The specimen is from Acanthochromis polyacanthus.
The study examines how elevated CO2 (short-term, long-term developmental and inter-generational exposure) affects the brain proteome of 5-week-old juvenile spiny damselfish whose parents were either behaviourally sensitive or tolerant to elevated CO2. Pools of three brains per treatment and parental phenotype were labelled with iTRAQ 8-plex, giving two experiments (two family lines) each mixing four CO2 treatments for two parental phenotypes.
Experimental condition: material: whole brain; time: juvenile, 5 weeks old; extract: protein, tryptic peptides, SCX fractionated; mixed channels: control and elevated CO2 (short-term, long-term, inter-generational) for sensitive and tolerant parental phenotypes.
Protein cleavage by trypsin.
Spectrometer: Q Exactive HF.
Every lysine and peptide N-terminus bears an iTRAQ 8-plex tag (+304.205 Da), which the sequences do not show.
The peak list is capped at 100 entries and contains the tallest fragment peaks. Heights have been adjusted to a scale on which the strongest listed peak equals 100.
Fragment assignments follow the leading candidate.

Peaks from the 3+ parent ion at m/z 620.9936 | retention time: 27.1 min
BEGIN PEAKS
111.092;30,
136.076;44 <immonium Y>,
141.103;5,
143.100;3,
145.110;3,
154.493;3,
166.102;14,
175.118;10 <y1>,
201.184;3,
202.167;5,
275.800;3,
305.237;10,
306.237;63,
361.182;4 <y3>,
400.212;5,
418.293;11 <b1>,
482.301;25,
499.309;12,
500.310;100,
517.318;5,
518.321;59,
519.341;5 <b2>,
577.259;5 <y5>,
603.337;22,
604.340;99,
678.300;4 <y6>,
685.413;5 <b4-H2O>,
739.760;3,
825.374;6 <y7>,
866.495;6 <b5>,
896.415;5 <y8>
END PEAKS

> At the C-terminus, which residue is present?
R (arginine).

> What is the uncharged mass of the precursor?
1859.959 Da [(m/z − 1.00728) × 3].

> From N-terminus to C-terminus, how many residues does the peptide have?
Residue count: 14.

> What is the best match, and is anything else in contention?
ITPSYVAFTSEGER, probability 99%